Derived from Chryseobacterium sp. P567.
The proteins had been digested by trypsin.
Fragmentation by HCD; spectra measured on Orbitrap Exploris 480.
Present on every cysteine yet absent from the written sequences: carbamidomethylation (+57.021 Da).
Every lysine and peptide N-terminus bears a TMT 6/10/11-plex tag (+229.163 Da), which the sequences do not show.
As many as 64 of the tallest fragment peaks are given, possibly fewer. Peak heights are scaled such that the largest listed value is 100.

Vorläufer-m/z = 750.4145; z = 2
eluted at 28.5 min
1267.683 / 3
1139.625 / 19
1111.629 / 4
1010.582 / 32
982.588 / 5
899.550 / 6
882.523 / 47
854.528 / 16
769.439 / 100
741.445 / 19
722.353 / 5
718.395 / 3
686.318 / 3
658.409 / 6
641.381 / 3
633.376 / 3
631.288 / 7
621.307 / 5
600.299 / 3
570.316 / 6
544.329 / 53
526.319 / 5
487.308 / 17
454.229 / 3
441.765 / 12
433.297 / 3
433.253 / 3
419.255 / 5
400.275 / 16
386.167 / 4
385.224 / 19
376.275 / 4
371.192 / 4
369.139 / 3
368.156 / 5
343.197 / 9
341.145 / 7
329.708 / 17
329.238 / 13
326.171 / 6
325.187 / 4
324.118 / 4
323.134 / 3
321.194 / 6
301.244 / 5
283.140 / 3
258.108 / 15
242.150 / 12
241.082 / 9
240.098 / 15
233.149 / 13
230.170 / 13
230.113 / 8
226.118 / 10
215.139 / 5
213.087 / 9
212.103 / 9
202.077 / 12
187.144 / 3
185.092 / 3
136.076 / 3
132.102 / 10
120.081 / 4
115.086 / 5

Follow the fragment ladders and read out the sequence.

Precursor: m/z 750.4145; charge: 2+; neutral mass: 1498.814 Da.

The b ladder begins at 1.007 (a proton) and is read from the N-terminus:
b1 329.238: +328.231 = V with the terminal +229.16
b2 400.275: +71.037 = A
b3 487.308: +87.033 = S
b4 544.329: +57.021 = G
b5 641.381: +97.052 = P
b6 769.439: +128.058 = Q
b7 882.523: +113.084 = L/I
b8 1010.582: +128.059 = Q
b9 1139.625: +129.043 = E
b10 1267.683: +128.058 = Q
From: last b ion; to: whole peptide (MH+ - H2O); difference: 214.13 = a mass that would fit L/I + T

Combined: VASGPQLQEQ<214.13>. These steps give only the mass of each gap. Read L as L or I.

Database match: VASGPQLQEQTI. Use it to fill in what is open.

- TI: calculated 214.132, observed 214.13
Calculated mass 1498.819 Da; observed 1498.814 Da.

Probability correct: 99%
Annotated peaks: y1 at 132.102 | internal QT-H2O at 212.103 | y2-H2O at 215.139 | internal PQ at 226.118 | internal QT at 230.113 | intact tag at 230.170 | y2 at 233.149 | internal QE-H2O at 240.098 | internal QL at 242.150 | internal QE at 258.108 | internal GPQ at 283.140 | a1 at 301.244 | b1 at 329.238 | y3-H2O at 343.197 | internal QEQ-H2O at 368.156 | internal LQE at 371.192 | internal QEQ at 386.167 | b2 at 400.275 | b3 at 487.308 | b4-H2O at 526.319 | b4 at 544.329 | y5-H2O at 600.299 | b5 at 641.381 | a6 at 741.445 | b6 at 769.439 | a7 at 854.528 | b7 at 882.523 | a8 at 982.588 | b8 at 1010.582 | a9 at 1111.629 | b9 at 1139.625 | b10 at 1267.683